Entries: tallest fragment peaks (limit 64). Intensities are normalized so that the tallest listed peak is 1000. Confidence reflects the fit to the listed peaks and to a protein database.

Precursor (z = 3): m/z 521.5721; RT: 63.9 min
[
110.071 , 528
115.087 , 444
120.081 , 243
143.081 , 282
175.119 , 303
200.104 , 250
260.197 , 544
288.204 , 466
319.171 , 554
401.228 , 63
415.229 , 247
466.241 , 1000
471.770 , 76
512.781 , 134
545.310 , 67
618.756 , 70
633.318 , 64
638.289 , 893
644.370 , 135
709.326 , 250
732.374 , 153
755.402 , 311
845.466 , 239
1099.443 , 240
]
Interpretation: AAIAHC(cam)ETAGDFGSR (very high, 99%)
PTMs: carbamidomethylation on C6; Calculated mass: 1561.6943 Da; Precursor error: +0.1 ppm; Bond coverage: 8 of 14; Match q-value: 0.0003; From protein: Bacterioferritin (bfr-II, Q88NX1); Residues: 103-117; Measured neutral mass: 1561.694 Da; Order taken from the database: I3-A4, C6-T8, G10-D11, G13-S14
Fragment ions: 110.071 immonium H, 115.087 a2, 120.081 immonium F, 143.081 b2, 175.119 y1, 319.171 y3, 466.241 y4, 618.756 y11^2, 638.289 y6, 709.326 y7, 1099.443 y10

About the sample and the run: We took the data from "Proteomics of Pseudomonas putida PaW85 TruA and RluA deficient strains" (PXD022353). organism=Pseudomonas putida KT2440. Experimental condition: strain: PaW85 (KT2440 isogenic); material: whole cells; genotype: truA deletion; medium: M9 glucose + casamino acids; time: mid-log phase. The enzyme used for digestion was trypsin. The peptides were measured on LTQ Orbitrap XL.